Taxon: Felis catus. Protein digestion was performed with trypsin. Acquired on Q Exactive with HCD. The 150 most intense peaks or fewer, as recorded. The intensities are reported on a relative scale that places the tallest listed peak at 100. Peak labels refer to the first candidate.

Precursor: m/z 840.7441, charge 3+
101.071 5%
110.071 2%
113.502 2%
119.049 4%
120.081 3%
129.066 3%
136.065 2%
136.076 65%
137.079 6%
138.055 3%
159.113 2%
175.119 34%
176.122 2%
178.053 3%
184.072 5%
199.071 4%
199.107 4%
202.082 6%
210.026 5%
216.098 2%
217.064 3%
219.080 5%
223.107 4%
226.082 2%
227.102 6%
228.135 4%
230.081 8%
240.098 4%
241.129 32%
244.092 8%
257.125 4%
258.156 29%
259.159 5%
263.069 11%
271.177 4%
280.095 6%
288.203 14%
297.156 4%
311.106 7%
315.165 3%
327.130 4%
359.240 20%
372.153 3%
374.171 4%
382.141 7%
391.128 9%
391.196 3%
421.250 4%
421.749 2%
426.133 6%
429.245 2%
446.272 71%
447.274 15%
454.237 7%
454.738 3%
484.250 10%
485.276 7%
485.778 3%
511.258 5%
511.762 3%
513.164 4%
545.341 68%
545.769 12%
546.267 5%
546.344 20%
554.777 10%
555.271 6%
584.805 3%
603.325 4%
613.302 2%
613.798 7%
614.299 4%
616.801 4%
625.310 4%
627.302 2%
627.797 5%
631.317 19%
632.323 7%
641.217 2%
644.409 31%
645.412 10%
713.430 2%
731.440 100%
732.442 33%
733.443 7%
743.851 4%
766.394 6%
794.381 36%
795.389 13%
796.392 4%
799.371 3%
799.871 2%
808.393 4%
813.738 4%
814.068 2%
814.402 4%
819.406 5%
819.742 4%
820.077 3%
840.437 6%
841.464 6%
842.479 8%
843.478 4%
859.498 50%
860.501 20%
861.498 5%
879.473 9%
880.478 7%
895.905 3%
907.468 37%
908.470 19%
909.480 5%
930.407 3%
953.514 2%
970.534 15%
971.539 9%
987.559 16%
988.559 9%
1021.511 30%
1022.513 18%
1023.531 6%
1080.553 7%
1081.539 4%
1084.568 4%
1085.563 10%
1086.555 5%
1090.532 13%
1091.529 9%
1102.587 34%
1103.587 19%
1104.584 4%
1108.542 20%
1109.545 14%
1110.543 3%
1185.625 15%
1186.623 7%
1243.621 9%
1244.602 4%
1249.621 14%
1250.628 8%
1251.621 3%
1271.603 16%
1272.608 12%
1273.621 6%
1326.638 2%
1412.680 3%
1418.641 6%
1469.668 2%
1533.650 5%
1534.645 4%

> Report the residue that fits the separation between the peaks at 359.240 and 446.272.
Between the peaks lies a gap of 87.032, matching serine (S), for which the residue mass is 87.032.

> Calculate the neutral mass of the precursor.
Computed: 2519.210 Da. Method: (m/z − 1.00728) × 3.

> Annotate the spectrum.
175.119 -> y1, 288.203 -> y2, 359.240 -> y3, 446.272 -> y4, 545.341 -> y5, 644.409 -> y6, 731.440 -> y7, 859.498 -> y8, 987.559 -> y9, 1102.587 -> y10, 1249.621 -> y11, 625.310 -> y11++, 1412.680 -> y12, 258.156 -> b2, 484.250 -> b4, 631.317 -> b5, 794.381 -> b6, 907.468 -> b7, 454.237 -> b7++, 1021.511 -> b8, 511.258 -> b8++, 1108.542 -> b9, 554.777 -> b9++, 1271.603 -> b10, 1418.641 -> b11, 271.177 -> y2-NH3, 429.245 -> y4-NH3, 713.430 -> y7-H2O, 842.479 -> y8-NH3, 421.250 -> y8-H2O++, 970.534 -> y9-NH3, 485.276 -> y9-H2O++, 1084.568 -> y10-H2O, 1085.563 -> y10-NH3, 1185.625 -> y11-CH4SO, 616.801 -> y11-NH3++, 241.129 -> b2-NH3, 613.302 -> b5-H2O, 1090.532 -> b9-H2O, 545.769 -> b9-H2O++, 627.302 -> b10-H2O++, 627.797 -> b10-NH3++, 1469.668 -> b12-CH4SO, 603.325 -> a5, 879.473 -> a7, 1080.553 -> a9, 819.406 -> precursor-CH4SO+++, 184.072 -> NS-H2O internal, 199.107 -> PE-CO internal, 202.082 -> NS internal, 216.098 -> QS internal, 227.102 -> PE internal, 228.135 -> LN internal, 244.092 -> DQ internal, 257.125 -> QQ internal, 263.069 -> M[Oxidation]D internal, 297.156 -> LNS-H2O internal, 311.106 -> YM[Oxidation] internal, 315.165 -> LNS internal, 372.153 -> DQQ internal, 374.171 -> PEF internal, 391.128 -> M[Oxidation]DQ internal, 391.196 -> YLN internal, 426.133 -> YM[Oxidation]D internal, 513.164 -> SYM[Oxidation]D internal, 101.071 -> imm. Q, 120.081 -> imm. F, 136.076 -> imm. Y, 137.079 -> imm. Y M+1, 176.122 -> y1 M+1, 259.159 -> b2 M+1, 421.749 -> y8-H2O++ M+1, 447.274 -> y4 M+1, 454.738 -> b7++ M+1, 485.778 -> y9-H2O++ M+1, 511.762 -> b8++ M+1, 546.267 -> b9-H2O++ M+1, 546.344 -> y5 M+1, 632.323 -> b5 M+1, 645.412 -> y6 M+1, 732.442 -> y7 M+1, 733.443 -> y7 M+2, 795.389 -> b6 M+1, 796.392 -> b6 M+2, 819.742 -> precursor-CH4SO+++ M+1, 820.077 -> precursor-CH4SO+++ M+2, 843.478 -> y8-NH3 M+1, 860.501 -> y8 M+1, 861.498 -> y8 M+2, 880.478 -> a7 M+1, 908.470 -> b7 M+1, 909.480 -> b7 M+2, 971.539 -> y9-NH3 M+1, 988.559 -> y9 M+1, 1022.513 -> b8 M+1, 1091.529 -> b9-H2O M+1, 1103.587 -> y10 M+1, 1104.584 -> y10 M+2, 1109.545 -> b9 M+1, 1110.543 -> b9 M+2, 1186.623 -> y11-CH4SO M+1, 1250.628 -> y11 M+1, 1272.608 -> b10 M+1, 1273.621 -> b10 M+2

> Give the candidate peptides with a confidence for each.
TRPEFYLNSYM[Oxidation]DQQSVVSAIR (firm)

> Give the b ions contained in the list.
b2, b4, b5, b6, b7, b8, b9, b10 and b11.